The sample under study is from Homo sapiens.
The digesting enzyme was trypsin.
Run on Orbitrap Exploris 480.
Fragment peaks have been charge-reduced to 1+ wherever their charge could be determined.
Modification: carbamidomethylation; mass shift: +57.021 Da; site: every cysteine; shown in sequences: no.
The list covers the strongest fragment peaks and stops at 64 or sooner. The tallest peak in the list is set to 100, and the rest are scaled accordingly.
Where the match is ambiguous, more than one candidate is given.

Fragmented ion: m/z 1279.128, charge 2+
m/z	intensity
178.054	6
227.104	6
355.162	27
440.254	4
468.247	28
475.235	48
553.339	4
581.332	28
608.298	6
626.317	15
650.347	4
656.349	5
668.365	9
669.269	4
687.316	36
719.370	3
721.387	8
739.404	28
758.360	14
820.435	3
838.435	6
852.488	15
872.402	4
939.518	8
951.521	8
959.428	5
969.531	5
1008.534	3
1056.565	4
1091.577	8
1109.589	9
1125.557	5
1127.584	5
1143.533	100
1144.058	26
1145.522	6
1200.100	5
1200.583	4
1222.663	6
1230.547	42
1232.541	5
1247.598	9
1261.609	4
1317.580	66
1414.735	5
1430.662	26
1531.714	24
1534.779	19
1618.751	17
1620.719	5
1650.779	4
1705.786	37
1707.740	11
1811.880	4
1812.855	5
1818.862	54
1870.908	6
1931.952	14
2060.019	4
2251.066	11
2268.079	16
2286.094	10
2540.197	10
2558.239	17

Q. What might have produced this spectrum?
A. SAIPEQIISSTLSSPSSNAPDPCAK, firm, 99%

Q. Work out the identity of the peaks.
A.
m/z 475.235: y_4
m/z 687.316: y_6
m/z 758.360: y_7
m/z 872.402: y_8
m/z 959.428: y_9
m/z 1230.547: y_12
m/z 1317.580: y_13
m/z 1430.662: y_14
m/z 1531.714: y_15
m/z 1618.751: y_16
m/z 1705.786: y_17
m/z 1818.862: y_18
m/z 1931.952: y_19
m/z 2060.019: y_20
m/z 2286.094: y_22
m/z 1200.100: y_23^2+
m/z 626.317: b_6
m/z 739.404: b_7
m/z 852.488: b_8
m/z 939.518: b_9
m/z 1127.584: b_11
m/z 1414.735: b_14
m/z 2268.079: y_22-H2O
m/z 608.298: b_6-H2O
m/z 721.387: b_7-H2O
m/z 1008.534: b_10-H2O
m/z 1109.589: b_11-H2O
m/z 1222.663: b_12-H2O
m/z 227.104: internal PE
m/z 355.162: internal PEQ
m/z 468.247: internal IPEQ
m/z 581.332: internal PEQII
m/z 668.365: internal PEQIIS

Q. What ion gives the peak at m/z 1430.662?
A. The signal at m/z 1430.662 corresponds to y_14, namely the last 14 residues (LSSPSSNAPDPCAK), charge 1+.